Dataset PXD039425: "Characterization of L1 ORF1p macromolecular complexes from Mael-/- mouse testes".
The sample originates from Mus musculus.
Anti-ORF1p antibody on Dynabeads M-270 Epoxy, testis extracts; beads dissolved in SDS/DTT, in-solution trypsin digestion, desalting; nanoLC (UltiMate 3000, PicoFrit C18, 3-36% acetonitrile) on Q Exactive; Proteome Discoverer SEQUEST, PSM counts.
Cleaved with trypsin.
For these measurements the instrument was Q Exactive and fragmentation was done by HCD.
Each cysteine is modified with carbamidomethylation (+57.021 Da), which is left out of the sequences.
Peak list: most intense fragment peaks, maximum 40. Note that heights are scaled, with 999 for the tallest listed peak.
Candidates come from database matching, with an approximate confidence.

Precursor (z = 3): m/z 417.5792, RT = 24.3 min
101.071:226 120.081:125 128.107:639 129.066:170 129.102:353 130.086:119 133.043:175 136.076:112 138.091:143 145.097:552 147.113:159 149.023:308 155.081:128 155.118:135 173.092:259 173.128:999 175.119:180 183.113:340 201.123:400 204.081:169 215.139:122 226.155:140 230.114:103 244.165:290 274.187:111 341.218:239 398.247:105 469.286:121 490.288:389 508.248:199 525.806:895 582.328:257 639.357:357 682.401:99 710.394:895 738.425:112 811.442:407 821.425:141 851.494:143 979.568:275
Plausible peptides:
- VTAGALRPSGPPK (99%)
Modifications: none | Formula: C55H95N17O16 | Monoisotopic mass: 1249.7143 Da | Error: +1.2 ppm | Bonds covered: 7 of 12 | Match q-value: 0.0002 | Observed mass: 1249.716 Da | Order not fixed by the main ion series: V1-T2, G4-L6, P8-G10
Peak annotations: int AG-CO 101.071; int AG 129.066; y1-H2O 129.102; y1-NH3 130.086; int TA-CO 145.097; y1 147.113; int GP 155.081; int TA 173.092; a2 173.128; b2-H2O 183.113; b2 201.123; y2-H2O 226.155; int TAG 230.114; y2 244.165; y3 341.218; y10^2 490.288; y11^2 525.806; y6 582.328; y7 738.425; y10 979.568